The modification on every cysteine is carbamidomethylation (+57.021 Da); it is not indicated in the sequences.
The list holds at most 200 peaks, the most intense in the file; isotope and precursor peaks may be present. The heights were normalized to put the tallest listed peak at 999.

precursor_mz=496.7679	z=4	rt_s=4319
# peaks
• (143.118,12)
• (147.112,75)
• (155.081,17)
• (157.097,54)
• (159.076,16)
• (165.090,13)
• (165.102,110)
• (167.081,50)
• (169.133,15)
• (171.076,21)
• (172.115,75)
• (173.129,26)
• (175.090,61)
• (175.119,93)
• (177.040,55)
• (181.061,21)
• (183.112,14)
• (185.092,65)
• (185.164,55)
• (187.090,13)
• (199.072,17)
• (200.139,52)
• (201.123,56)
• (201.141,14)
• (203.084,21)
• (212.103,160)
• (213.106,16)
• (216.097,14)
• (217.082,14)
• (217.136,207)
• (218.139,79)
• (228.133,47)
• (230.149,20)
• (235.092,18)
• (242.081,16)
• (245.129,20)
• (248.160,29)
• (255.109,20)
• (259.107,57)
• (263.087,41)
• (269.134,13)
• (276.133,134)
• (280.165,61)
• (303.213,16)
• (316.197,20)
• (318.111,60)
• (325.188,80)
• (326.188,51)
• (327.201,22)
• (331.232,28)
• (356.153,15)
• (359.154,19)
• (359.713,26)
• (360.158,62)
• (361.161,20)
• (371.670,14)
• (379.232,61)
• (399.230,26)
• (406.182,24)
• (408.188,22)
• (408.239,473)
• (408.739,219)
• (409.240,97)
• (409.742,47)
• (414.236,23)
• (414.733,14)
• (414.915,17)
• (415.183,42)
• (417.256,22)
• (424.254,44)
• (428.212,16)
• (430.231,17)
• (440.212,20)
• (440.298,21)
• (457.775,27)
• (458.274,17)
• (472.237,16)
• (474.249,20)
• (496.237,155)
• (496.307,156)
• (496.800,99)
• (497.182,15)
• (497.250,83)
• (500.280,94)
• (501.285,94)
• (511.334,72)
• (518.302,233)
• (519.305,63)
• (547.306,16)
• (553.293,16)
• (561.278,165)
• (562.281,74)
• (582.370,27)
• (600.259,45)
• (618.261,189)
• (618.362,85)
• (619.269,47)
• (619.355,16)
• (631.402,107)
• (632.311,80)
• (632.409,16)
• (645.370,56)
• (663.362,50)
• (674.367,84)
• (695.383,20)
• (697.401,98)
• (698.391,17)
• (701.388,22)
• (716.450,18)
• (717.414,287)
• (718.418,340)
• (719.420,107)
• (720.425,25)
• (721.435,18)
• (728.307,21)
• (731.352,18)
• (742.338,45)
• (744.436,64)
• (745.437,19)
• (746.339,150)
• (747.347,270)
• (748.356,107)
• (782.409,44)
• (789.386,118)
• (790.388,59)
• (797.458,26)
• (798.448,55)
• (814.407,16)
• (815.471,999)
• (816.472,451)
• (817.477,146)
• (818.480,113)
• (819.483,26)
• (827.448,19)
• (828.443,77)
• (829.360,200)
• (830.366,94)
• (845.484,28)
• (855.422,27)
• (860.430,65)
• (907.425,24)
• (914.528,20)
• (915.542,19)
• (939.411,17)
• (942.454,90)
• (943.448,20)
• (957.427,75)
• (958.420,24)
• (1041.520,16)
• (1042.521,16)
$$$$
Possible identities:
1. GASGTKEDPNLVPSITNKR, very strong
Modifications: none
Elemental formula: C83H142N26O30
Theoretical neutral mass: 1983.0385 Da
Cleavages seen: 10 of 18
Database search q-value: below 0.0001
Assigned peaks: y7 (815.471); y7^2 (408.239); y7 iso1 (816.472); y6 (718.418); y4 (518.302); y7^2 iso1 (408.739); y7 iso2 (817.477); y7 iso3 (818.480); y6 iso1 (719.420); y7^2 iso2 (409.240); y1 (175.119); internal PNL (325.188); b10 (957.427); y4 iso1 (519.305); y7-NH3 (798.448); y7^2 iso3 (409.742); internal PNLV (424.254); y8^2 (457.775); y7-H2O (797.458); y6^2 (359.713); y7-H2O^2 (399.230); y6 iso2 (720.425); y6-NH3 (701.388); y3 (417.256); internal NLV (327.201); internal DPNL (440.212); y5^2 (316.197); b4-H2O (255.109); y6 iso3 (721.435); y8^2 iso1 (458.274); b10-H2O (939.411); y2 (303.213); b5-H2O (356.153); b3 (216.097)

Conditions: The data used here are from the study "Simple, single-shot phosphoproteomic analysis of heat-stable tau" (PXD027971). The study's record names Macaca mulatta and Rattus norvegicus. Sample details: material: dorsolateral prefrontal cortex; time: 7 years of age; age group: young; extract: heat-stable fraction, total lysate (unenriched). enzyme=trypsin. Measurements were performed with Q Exactive as the instrument.